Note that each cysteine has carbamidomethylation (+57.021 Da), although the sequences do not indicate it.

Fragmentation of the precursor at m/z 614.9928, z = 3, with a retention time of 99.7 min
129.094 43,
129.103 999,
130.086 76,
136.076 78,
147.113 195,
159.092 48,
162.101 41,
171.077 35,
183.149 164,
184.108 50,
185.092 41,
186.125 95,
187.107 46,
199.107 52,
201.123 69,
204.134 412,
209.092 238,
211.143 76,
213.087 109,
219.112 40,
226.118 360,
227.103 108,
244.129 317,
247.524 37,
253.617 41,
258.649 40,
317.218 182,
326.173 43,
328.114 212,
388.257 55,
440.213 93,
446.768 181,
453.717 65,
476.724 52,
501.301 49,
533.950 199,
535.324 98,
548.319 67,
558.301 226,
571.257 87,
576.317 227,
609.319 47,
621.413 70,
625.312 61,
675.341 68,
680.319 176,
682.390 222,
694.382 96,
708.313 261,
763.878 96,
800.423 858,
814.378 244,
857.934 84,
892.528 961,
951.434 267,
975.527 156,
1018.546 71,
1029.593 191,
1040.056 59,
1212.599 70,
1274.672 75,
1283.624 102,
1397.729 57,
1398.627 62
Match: KDPDINMHPLFFALGK, 0.99
Calculated monoisotopic mass: 1841.9498 Da; Protein: Acyl-CoA (8-3)-desaturase (Fads1, Q920L1); Taxon: Mus musculus; Precursor neutral mass: 1841.957 Da; Order not shown by the fragments: P3-D4, N6-M7, P9-L10
Assignments: {"129.10": "y1-H2O", "130.09": "y1-NH3", "147.11": "y1", "183.15": "int. PL-CO", "185.09": "int. DP-CO", "186.13": "y2-H2O", "187.11": "y2-NH3", "204.13": "y2", "211.14": "int. PL", "213.09": "int. DP", "219.11": "int. FA", "226.12": "b2-H2O", "227.10": "b2-NH3", "244.13": "b2", "317.22": "y3", "326.17": "int. PDI", "328.11": "int. DPD", "388.26": "y4", "440.21": "int. PDIN", "446.77": "y8²⁺", "533.95": "y14³⁺", "535.32": "y5", "571.26": "int. PDINM", "576.32": "int. PLFFA", "609.32": "precursor-NH3³⁺", "682.39": "y6", "694.38": "y12²⁺", "708.31": "int. PDINMH", "763.88": "b13²⁺", "800.42": "y14²⁺", "814.38": "b7", "857.93": "y15²⁺", "892.53": "y8", "951.43": "b8", "1029.59": "y9", "1274.67": "y11"}

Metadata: Sample: Mus musculus. Conditions of this sample: strain: MC38; tumor type: colorectal cancer; extract: membrane-enriched fraction. Digestion of the proteins employed trypsin. Fragmentation was carried out by HCD, with Q Exactive as the instrument.